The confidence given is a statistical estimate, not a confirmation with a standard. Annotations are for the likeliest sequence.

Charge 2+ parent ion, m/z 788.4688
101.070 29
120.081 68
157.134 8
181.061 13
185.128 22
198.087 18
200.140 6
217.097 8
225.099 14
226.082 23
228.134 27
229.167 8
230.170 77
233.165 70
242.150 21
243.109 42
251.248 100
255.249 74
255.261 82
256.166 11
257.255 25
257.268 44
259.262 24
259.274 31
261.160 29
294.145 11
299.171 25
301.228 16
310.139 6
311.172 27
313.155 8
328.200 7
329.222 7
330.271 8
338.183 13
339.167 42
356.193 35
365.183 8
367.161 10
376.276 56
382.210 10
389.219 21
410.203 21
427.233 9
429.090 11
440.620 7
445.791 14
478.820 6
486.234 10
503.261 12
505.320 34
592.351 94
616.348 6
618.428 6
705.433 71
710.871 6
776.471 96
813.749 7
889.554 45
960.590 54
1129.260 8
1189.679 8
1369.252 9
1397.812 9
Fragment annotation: 376.276 (y1), 505.320 (y2), 592.351 (y3), 705.433 (y4), 776.471 (y5), 889.554 (y6), 960.590 (y7), 261.160 (b2), 389.219 (b3), 503.261 (b4), 616.348 (b5), 486.234 (b4-NH3), 233.165 (a2), 256.166 (internal-ALA), 299.171 (internal-NLA), 356.193 (internal-LQN), 427.233 (internal-QNLA), 101.070 (imm Q), 120.081 (imm F), 230.170 (whole tag)
Rank 1: FLQNLALALSEK(tmt), 0.99
Mass error: -0.3 ppm
Explained intensity: 49%
Cleavages seen: 10 of 11
Protein match: Hemoglobin subunit alpha-A (A0A3Q2D3G2)
Residues whose order the peaks leave open: F1-L2

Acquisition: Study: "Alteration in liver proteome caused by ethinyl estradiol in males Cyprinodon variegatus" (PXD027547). Material from Cyprinodon variegatus was analysed. Experimental condition: run type: fraction series; material: liver; sex: male; TMT mix: 5 ethinyl estradiol 100 ng/L pools and 5 solvent control (DMSO) pools; time: 7 days exposure. Proteolysis: trypsin. The experiment used LTQ Orbitrap Elite as its mass spectrometer.